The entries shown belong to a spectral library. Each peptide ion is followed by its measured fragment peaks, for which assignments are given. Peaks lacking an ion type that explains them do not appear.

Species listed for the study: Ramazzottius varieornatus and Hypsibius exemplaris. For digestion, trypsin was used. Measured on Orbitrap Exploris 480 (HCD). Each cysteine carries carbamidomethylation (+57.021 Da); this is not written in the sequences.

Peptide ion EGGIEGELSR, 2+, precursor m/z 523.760
(690.34 999) = y6+
(561.30 899) = y5+
(143.12 362) = int GI-CO
(672.33 199) = y6-H2O+
(375.24 180) = y3+
(244.09 167) = b3+
(169.06 166) = b2-H2O+
(860.45 141) = y8+
(262.15 140) = y2+
(339.17 113) = b4-H2O+
(175.12 100) = y1+
(329.18 97) = a4+
(504.28 86) = y4+
(917.46 83) = y9+
(803.43 69) = y7+
(201.12 52) = int LS
(187.07 51) = b2+
(243.13 48) = int IE
(171.11 45) = int GI
(226.08 38) = b3-H2O+
(159.08 35) = a2+
(357.18 30) = b4+
(543.29 29) = y5-H2O+
(245.12 27) = y2-NH3+
(300.15 27) = int GIE
(215.14 23) = int IE-CO
(358.21 20) = y3-NH3+
(468.21 20) = b5-H2O+
(402.21 19) = y7++
(544.28 15) = y5-NH3+
(158.09 11) = y1-NH3+
Est. probability: 99%

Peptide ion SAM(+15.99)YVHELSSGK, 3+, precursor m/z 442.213
(757.39 999) = y7+
(159.08 950) = b2+
(620.33 785) = y6+
(379.20 784) = y7++
(378.20 761) = y4+
(491.28 614) = y5+
(551.78 606) = y10-CH4SO++
(147.11 599) = y1+
(583.78 570) = y10++
(619.30 560) = y11++
(856.46 505) = y8+
(283.11 499) = int M(+15.99)Y-CO
(204.14 434) = y2+
(291.17 406) = y3+
(428.73 399) = y8++
(410.17 319) = int M(+15.99)YV
(587.30 308) = y11-CH4SO++
(510.26 255) = y9++
(219.08 228) = int AM(+15.99)
(306.11 216) = b3+
(1019.52 190) = y9+
(311.10 184) = int M(+15.99)Y
Est. probability: 99%

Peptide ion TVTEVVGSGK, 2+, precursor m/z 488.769
(173.13 999) = a2+
(776.42 659) = y8+
(201.12 285) = b2+
(546.33 199) = y6+
(447.26 176) = y5+
(348.19 147) = y4+
(675.37 125) = y7+
(129.10 100) = y1-H2O+
(330.17 87) = int VTE
(231.10 64) = int TE
(203.10 56) = int TE-CO
(291.17 48) = y3+
(147.11 44) = y1+
(204.13 43) = y2+
Est. probability: 99%

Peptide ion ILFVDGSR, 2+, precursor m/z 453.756
(680.34 999) = y6+
(199.18 596) = a2+
(319.17 290) = y3+
(533.27 289) = y5+
(227.18 272) = b2+
(120.08 262) = immonium F
(793.42 246) = y7+
(434.20 226) = y4+
(175.12 46) = y1+
Est. probability: 99%

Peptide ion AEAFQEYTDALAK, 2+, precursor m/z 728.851
(201.09 999) = b2+
(272.12 776) = b3+
(910.45 706) = y8+
(1038.52 569) = y9+
(781.41 531) = y7+
(173.09 443) = a2+
(1021.48 411) = y9-NH3+
(1185.58 368) = y10+
(1256.62 279) = y11+
(618.34 256) = y6+
(218.15 218) = y2+
(191.12 204) = int AF-CO
(276.13 171) = int FQ
(510.75 148) = y9-H2O++
(402.27 142) = y4+
(391.20 110) = a4+
(517.30 108) = y5+
(1020.50 103) = y9-H2O+
(331.24 97) = y3+
(347.17 95) = int AFQ
(219.11 89) = int AF
(584.78 74) = y10-NH3++
(201.12 69) = y2-NH3+
(258.11 64) = int QE
(476.21 63) = int EAFQ
(419.19 61) = b4+
(519.76 55) = y9++
(1239.58 49) = y11-NH3+
(593.30 46) = y10++
(676.29 43) = b6+
Est. probability: 99%